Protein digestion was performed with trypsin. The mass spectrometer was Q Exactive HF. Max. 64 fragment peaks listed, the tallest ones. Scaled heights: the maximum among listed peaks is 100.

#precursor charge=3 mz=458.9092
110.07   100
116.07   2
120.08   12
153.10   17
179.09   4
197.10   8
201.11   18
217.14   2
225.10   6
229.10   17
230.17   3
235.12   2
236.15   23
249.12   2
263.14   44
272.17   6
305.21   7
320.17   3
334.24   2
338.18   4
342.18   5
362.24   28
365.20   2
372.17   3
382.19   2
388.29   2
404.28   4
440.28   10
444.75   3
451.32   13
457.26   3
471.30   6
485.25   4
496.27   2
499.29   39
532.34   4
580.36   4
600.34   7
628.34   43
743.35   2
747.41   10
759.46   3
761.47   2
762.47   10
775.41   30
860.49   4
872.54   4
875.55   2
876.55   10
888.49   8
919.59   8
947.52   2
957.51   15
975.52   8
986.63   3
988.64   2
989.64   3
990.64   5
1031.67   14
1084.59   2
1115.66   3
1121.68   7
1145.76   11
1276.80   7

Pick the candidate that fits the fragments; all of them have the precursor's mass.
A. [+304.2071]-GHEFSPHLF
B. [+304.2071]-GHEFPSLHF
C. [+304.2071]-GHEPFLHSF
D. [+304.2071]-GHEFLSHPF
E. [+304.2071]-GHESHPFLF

Option D, [+304.2071]-GHEFLSHPF.

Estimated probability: 0.99
Peak annotations:
imm(H): 110.07
imm(F): 120.08
int(SH-CO): 197.10
int(SH): 225.10
int(HP): 235.12
y2+: 263.14
cleaved tag: 305.21
int(LSH-H2O): 320.17
a1+: 334.24
int(LSH): 338.18
b1+: 362.24
y3-H2O+: 382.19
b5++: 444.75
a2+: 471.30
int(FLSH): 485.25
b2+: 499.29
a3+: 600.34
b3+: 628.34
a4+: 747.41
b4+: 775.41
a5+: 860.49
b5+: 888.49
a6+: 947.52
b6-H2O+: 957.51
b6+: 975.52